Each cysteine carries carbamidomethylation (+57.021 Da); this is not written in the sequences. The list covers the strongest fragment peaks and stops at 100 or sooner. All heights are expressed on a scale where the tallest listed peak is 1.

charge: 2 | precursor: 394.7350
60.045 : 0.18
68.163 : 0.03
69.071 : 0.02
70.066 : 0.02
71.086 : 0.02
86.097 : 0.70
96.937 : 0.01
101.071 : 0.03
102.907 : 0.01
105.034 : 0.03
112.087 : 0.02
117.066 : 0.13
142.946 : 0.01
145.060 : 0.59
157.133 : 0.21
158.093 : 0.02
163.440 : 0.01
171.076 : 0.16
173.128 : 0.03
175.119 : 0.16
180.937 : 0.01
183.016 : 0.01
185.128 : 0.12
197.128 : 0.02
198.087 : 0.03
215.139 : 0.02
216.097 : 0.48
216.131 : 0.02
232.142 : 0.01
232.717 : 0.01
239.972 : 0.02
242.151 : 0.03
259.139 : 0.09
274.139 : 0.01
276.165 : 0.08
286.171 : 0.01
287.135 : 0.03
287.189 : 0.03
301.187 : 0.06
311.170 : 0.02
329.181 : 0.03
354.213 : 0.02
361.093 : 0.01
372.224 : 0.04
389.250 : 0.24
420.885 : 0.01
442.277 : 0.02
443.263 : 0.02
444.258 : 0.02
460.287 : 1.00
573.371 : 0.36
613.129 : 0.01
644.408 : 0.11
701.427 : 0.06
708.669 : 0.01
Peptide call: SGAIALTR
Confidence: 0.99
Lower-ranked matches: nothing close
Modified residues: none
Formula: C33H61N11O11
Explained intensity: 89%
Bonds covered: 7 of 7
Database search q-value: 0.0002
Source protein: Lectin-like protein At1g53070 (At1g53070, Q9LNN2)
Location: 56-63
Organism: Arabidopsis thaliana
Measured neutral mass: 787.455 Da
Residues the ladder does not order: none
Assigned peaks:
mz,ion
175.119,y1
276.165,y2
389.250,y3
460.287,y4
573.371,y5
287.189,y5^2+
644.408,y6
701.427,y7
145.060,b2
216.097,b3
329.181,b4
158.093,y1-NH3
259.139,y2-NH3
372.224,y3-NH3
442.277,y4-H2O
443.263,y4-NH3
198.087,b3-H2O
311.170,b4-H2O
60.045,a1
117.066,a2
301.187,a4
157.133,int AI-CO
185.128,int AI
197.128,int LT-H2O
215.139,int LT
242.151,int GAI
86.097,immonium L/I
112.087,immonium R-NH3

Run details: Sample from Arabidopsis thaliana. Recorded for this sample: material: flowers, immunoprecipitated. Protease: trypsin. Measured on Q Exactive.